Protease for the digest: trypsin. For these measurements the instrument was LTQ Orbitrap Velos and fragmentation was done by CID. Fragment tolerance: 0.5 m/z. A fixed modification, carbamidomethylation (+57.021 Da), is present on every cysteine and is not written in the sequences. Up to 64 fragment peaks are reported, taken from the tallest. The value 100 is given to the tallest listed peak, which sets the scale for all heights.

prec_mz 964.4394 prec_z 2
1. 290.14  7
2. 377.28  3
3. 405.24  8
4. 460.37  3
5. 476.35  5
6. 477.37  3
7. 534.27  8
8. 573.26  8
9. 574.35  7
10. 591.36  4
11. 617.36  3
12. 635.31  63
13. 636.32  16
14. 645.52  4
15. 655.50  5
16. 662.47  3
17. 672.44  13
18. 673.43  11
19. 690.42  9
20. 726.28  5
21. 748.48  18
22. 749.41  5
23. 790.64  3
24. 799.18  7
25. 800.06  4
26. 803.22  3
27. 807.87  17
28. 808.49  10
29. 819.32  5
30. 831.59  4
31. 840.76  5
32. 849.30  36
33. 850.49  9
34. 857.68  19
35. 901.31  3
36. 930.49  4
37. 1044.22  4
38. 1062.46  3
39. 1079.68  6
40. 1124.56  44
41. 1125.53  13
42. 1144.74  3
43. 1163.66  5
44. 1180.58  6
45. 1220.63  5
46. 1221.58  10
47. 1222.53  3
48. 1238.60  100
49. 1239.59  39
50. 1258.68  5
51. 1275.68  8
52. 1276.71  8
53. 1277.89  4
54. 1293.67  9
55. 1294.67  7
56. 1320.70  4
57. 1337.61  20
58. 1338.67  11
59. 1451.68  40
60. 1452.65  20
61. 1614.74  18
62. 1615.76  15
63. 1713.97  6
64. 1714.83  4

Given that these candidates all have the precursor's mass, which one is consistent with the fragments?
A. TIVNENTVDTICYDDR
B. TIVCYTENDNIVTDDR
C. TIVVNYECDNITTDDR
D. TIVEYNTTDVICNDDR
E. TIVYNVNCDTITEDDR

E

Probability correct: 99%
Peak labels:
* 290.14 = y2
* 405.24 = y3
* 477.37 = b4
* 534.27 = y4
* 573.26 = b5-H2O
* 591.36 = b5
* 617.36 = y5-H2O
* 635.31 = y5
* 636.32 = y5 13C
* 662.47 = a6
* 672.44 = b6-H2O
* 690.42 = b6
* 726.28 = y12 2+
* 748.48 = y6
* 749.41 = y6 13C
* 807.87 = y13 2+
* 849.30 = y7
* 850.49 = y7 13C
* 857.68 = y14 2+
* 1062.46 = b9-NH3
* 1079.68 = b9
* 1124.56 = y9
* 1125.53 = y9 13C
* 1163.66 = b10-NH3
* 1180.58 = b10
* 1220.63 = y10-H2O
* 1221.58 = y10-NH3
* 1222.53 = y10-NH3 13C
* 1238.60 = y10
* 1239.59 = y10 13C
* 1275.68 = b11-H2O
* 1276.71 = b11-NH3
* 1277.89 = b11-NH3 13C
* 1293.67 = b11
* 1294.67 = b11 13C
* 1320.70 = y11-NH3
* 1337.61 = y11
* 1338.67 = y11 13C
* 1451.68 = y12
* 1452.65 = y12 13C
* 1614.74 = y13
* 1615.76 = y13 13C